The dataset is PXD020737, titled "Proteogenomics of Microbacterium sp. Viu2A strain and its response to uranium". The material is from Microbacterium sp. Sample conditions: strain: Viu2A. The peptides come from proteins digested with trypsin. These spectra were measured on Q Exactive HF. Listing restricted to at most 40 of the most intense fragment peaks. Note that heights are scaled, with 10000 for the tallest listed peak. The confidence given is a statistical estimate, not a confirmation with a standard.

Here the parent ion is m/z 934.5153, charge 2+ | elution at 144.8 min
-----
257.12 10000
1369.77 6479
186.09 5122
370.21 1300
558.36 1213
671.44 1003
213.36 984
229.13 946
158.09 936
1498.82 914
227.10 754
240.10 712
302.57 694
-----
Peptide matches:
1. NAAIEPEIMDLIAVLQK (prob. 0.90)
Modified residues: none | Monoisotopic mass: 1867.0125 Da | Matched intensity: 95% | Bond coverage: 6 of 16 | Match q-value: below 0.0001 | Measured neutral mass: 1867.016 Da
Explained peaks: 158.09 is a2+, 186.09 is b2+, 227.10 is int EP, 229.13 is a3+, 240.10 is b3-NH3+, 257.12 is b3+, 370.21 is b4+, 558.36 is y5+, 671.44 is y6+, 1369.77 is y12+, 1498.82 is y13+